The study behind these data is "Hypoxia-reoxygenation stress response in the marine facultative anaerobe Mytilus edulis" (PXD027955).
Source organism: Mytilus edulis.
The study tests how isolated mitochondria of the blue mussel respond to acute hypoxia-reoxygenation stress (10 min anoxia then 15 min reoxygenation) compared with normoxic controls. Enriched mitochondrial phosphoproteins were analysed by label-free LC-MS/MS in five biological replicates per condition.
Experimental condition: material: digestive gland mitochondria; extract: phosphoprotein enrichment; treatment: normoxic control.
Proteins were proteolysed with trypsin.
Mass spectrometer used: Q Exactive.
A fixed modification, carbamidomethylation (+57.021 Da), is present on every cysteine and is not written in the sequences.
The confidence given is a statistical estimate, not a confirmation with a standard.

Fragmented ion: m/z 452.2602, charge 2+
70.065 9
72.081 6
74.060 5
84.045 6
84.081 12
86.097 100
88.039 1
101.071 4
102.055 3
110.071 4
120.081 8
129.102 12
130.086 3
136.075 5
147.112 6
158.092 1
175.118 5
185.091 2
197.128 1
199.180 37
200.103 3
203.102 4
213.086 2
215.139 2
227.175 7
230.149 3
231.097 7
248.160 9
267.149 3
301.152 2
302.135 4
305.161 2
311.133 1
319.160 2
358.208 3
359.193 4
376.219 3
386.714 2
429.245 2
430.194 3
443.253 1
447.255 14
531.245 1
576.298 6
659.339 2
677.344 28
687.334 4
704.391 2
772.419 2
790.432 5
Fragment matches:
  147.112 y(1) +K
  248.160 y(2) +T
  376.219 y(3) +Q
  447.255 y(4) +A
  576.298 y(5) +E
  677.344 y(6) +T
  790.432 y(7) +L
  227.175 b(2) +LL
  129.102 y(1)-H2O
  130.086 y(1)-NH3
  230.149 y(2)-H2O
  358.208 y(3)-H2O
  359.193 y(3)-NH3
  429.245 y(4)-H2O
  659.339 y(6)-H2O
  772.419 y(7)-H2O
  386.714 y(7)-H2O++
  199.180 a(2)
  443.253 parent-H2O++
  197.128 int. LT-H2O
  200.103 int. AQ
  203.102 int. TE-CO
  213.086 int. TE-H2O
  215.139 int. LT
  231.097 int. TE
  301.152 int. AQT
  302.135 int. TEA
  430.194 int. TEAQ
  74.060 Imm-T
  84.045 Imm-E-H2O
  84.081 Imm-K-NH3
  86.097 Imm-L/I
  101.071 Imm-Q
  102.055 Imm-E
Plausible peptides:
- LLTEAQTK	very strong
Elemental formula: C39H70N10O14 | Intensity explained: 84% | Backbone bonds with an ion: 7 of 7 | Neutral mass: 902.506 Da | Residues the ladder does not order: none